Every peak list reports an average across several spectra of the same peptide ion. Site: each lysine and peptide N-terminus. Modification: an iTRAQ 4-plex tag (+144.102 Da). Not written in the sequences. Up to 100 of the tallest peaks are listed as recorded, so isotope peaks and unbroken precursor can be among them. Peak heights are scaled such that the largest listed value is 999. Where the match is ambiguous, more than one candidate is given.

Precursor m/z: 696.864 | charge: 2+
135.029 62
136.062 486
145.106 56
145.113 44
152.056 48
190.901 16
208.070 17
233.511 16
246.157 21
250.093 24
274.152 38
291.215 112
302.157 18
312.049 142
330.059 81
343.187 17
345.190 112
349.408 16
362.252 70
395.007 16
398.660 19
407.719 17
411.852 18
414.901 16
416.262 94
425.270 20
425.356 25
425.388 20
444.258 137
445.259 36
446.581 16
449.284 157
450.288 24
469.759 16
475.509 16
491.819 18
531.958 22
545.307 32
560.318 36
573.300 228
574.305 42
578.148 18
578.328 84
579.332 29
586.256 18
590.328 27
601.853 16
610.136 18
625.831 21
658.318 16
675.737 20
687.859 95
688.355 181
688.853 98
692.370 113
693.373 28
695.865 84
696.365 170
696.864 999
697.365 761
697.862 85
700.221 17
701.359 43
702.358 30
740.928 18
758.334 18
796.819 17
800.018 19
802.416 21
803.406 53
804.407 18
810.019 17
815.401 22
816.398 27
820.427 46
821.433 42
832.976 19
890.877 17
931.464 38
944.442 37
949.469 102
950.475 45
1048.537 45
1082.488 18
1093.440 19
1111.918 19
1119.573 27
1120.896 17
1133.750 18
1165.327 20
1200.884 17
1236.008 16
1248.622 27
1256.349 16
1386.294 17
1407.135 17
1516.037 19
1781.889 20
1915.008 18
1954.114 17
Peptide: EAVEQNESAK (prob. 99%)
Modifications: only the fixed ones
Monoisotopic mass: 1391.7136 Da
Explained intensity: 67%
From protein: Hexose transporter 1 (HT1, Q7KWJ5)
Residues: 267-276
Peak identities: 145.106 (cleaved tag), 246.157 (a1+), 274.152 (b1+), 291.215 (y1+), 345.190 (b2+), 362.252 (y2+), 416.262 (a3+), 444.258 (b3+), 445.259 (b3+ isotope), 449.284 (y3+), 450.288 (y3+ isotope), 545.307 (a4+), 560.318 (y4-H2O+), 573.300 (b4+), 574.305 (b4+ isotope), 578.328 (y4+), 579.332 (y4+ isotope), 687.859 (precursor-H2O++), 688.355 (precursor-NH3++), 688.853 (precursor-NH3++ isotope), 692.370 (y5+), 693.373 (y5+ isotope), 696.864 (precursor++), 697.365 (precursor++ isotope), 697.862 (precursor++ 2nd isotope), 701.359 (b5+), 702.358 (b5+ isotope), 802.416 (y6-H2O+), 803.406 (y6-NH3+), 804.407 (y6-NH3+ isotope), 815.401 (b6+), 820.427 (y6+), 821.433 (y6+ isotope), 931.464 (y7-H2O+), 944.442 (b7+), 949.469 (y7+), 950.475 (y7+ isotope), 1048.537 (y8+), 1119.573 (y9+)

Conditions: The biological material was derived from Plasmodium falciparum. Precursor fragmentation: HCD.